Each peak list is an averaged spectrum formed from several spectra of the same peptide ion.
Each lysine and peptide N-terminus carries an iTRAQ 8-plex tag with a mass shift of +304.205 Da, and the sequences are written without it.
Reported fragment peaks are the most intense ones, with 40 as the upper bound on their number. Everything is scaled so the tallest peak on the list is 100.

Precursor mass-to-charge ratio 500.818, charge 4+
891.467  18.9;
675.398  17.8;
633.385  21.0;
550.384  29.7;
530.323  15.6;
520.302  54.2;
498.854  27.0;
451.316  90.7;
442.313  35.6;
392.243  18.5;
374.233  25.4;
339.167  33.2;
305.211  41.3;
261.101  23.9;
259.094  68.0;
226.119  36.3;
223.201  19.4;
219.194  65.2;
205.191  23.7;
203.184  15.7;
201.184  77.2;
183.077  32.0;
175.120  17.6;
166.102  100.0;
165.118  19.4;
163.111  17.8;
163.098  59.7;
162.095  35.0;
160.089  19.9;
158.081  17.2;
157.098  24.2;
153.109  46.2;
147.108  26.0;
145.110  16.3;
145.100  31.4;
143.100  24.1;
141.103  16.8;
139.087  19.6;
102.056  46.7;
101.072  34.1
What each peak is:
  101.072 immonium Q
  102.056 immonium E
  305.211 intact tag
  392.243 b1
  442.313 y2^2+
  451.316 y1
  498.854 y3^2+
  520.302 b2
  633.385 b3
  891.467 b5
Peptide call: SQLEEIIKK
Conf.: 99%
Mods: only the fixed ones
Molecular formula: C69[13C]21H158N21[15N]3O25
Monoisotopic mass: 1999.2446 Da
Cleavages seen: 7 of 8
Species: Escherichia coli
Stretches of unproven order: none

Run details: Organism: Escherichia coli. Note that fragmentation was by HCD.